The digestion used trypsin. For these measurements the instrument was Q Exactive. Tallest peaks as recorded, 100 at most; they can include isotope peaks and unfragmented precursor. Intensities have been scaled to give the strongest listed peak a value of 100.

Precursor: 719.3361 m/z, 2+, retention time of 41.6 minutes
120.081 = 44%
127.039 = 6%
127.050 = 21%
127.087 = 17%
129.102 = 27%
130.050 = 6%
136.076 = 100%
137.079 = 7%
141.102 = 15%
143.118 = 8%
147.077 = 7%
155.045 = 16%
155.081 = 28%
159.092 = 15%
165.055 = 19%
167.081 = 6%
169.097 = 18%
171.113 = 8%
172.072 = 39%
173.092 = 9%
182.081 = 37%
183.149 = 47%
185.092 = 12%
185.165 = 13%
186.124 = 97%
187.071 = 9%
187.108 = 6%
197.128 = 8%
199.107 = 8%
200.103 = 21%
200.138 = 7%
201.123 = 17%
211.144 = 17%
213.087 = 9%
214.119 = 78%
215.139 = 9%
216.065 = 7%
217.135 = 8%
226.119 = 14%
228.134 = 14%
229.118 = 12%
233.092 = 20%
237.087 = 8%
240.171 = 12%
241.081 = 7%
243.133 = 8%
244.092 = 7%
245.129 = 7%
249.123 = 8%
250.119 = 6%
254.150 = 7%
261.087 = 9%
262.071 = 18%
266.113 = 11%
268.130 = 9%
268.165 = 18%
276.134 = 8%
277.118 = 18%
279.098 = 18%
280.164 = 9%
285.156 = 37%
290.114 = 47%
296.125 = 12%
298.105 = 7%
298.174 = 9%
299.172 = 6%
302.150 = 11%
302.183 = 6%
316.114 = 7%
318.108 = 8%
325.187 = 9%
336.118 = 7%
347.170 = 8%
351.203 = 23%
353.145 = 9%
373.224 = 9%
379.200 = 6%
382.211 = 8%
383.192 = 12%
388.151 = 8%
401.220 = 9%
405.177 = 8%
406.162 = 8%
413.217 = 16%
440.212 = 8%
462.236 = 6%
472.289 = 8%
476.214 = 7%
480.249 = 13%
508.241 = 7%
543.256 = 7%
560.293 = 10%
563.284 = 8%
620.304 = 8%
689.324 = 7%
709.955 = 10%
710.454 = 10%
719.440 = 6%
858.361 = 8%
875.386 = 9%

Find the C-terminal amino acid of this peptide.
Tyrosine, i.e. Y.

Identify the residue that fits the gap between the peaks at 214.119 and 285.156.
Gap: 71.037 | Match: alanine (A) | Residue mass: 71.037

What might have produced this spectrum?
1) NVAQFEEGPIGNY - 99%

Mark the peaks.
m/z 182.08: y1
m/z 296.13: y2
m/z 353.15: y3
m/z 563.28: y5
m/z 620.30: y6
m/z 214.12: b2
m/z 285.16: b3
m/z 413.22: b4
m/z 689.32: b6
m/z 875.39: b8
m/z 279.10: y2-NH3
m/z 336.12: y3-NH3
m/z 268.13: b3-NH3
m/z 543.26: b5-NH3
m/z 858.36: b8-NH3
m/z 186.12: a2
m/z 268.17: int GPI
m/z 298.11: int EEG-H2O
m/z 299.17: int VAQ
m/z 316.11: int EEG
m/z 325.19: int GPIG
m/z 347.17: int AQF
m/z 382.21: int PIGN
m/z 388.15: int FEE-H2O
m/z 405.18: int QFE
m/z 406.16: int FEE
m/z 476.21: int AQFE
m/z 120.08: F immonium
m/z 136.08: Y immonium
m/z 137.08: Y immonium M+1

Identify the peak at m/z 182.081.
The signal at m/z 182.081 corresponds to y1, namely the last residue (Y), charge 1+.

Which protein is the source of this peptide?
60S ribosomal protein L13 (AA0117_g1586, A0A4Q4NY87, Alternaria alternata), residues 164 to 176 (shared; other genes: 1).